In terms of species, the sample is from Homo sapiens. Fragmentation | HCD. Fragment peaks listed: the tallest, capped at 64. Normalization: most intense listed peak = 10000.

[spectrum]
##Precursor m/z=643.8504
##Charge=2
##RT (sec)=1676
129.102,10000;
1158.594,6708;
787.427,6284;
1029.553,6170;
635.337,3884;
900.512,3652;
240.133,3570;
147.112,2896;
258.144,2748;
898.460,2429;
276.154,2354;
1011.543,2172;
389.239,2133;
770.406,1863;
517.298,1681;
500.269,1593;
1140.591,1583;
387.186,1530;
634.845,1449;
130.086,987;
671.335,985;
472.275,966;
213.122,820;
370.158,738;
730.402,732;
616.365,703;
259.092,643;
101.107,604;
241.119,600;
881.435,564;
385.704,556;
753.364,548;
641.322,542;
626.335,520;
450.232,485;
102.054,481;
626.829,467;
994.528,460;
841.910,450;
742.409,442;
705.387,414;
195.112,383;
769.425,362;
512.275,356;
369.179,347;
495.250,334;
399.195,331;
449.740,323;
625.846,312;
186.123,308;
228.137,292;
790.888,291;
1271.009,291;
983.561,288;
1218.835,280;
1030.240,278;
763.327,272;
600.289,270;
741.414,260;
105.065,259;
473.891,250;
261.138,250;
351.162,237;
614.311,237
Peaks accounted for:
y1 +K 147.112
y2 +E 276.154
y3 +L 389.239
y4 +Q 517.298
y5 +V 616.365
y6 +N 730.402
y7 +G 787.427
y8 +I 900.512
y9 +E 1029.553
y10 +E 1158.594
b2 +KE 258.144
b3 +E 387.186
b4 +I 500.269
b6 +GN 671.335
b7 +V 770.406
b7++ 385.704
b8 +Q 898.460
b9 +L 1011.543
b10 +E 1140.591
y1-H2O 129.102
y1-NH3 130.086
y7-H2O 769.425
b2-H2O 240.133
b2-NH3 241.119
b3-H2O 369.179
b3-NH3 370.158
b8-NH3 881.435
b9-NH3 994.528
a1 101.107
a4 472.275
a7 742.409
prec-H2O++ 634.845
prec-NH3++ 635.337
EE internal 259.092
GNVQ internal 399.195
imm(E) 102.054
Candidates, best first: {"KEEIGNVQLEK": 0.99}
Mods: none
Formula: C55H95N15O20
Theoretical neutral mass: 1285.6878 Da
Precursor error: -1.2 ppm
Explained intensity: 88%
Bond coverage: 10 of 10